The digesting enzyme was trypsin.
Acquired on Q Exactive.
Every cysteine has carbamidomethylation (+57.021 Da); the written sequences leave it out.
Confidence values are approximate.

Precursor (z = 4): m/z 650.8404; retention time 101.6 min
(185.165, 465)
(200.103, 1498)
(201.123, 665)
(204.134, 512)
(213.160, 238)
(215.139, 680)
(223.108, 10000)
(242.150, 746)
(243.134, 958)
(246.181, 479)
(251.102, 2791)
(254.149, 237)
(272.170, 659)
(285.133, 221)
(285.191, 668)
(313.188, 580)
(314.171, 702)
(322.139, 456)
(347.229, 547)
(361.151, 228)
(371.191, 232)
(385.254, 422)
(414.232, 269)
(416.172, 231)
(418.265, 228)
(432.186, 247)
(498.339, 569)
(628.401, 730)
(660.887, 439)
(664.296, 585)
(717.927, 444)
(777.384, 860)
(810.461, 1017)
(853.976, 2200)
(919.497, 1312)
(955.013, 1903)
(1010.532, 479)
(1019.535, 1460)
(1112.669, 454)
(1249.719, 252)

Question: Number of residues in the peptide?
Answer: A total of 25 residues.

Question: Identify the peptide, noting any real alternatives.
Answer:
1. SYAGALEAMSGEIAHELKNPLATVK	0.99

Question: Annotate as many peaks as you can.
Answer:
m/z 223.108: a2
m/z 251.102: b2
m/z 853.976: y16^2
m/z 955.013: y18^2
m/z 200.103: int AGA
m/z 1019.535: y19^2
m/z 919.497: y17^2
m/z 810.461: y15^2
m/z 243.134: int LE
m/z 242.150: int GAL
m/z 628.401: y6
m/z 314.171: int ALE
m/z 215.139: int LE-CO
m/z 201.123: y4-NH3^2
m/z 313.188: int AGAL
m/z 347.229: y3
m/z 1010.532: y19-H2O^2
m/z 246.181: y2
m/z 322.139: b3
m/z 1112.669: y10
m/z 660.887: y12^2
m/z 1249.719: y11
m/z 432.186: b5-H2O
m/z 371.191: int GALE
m/z 418.265: y4
m/z 361.151: b4-H2O

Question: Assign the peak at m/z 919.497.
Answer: At m/z 919.497 the ion is y17^2, which denotes the last 17 residues (MSGEIAHELKNPLATVK), charge 2+.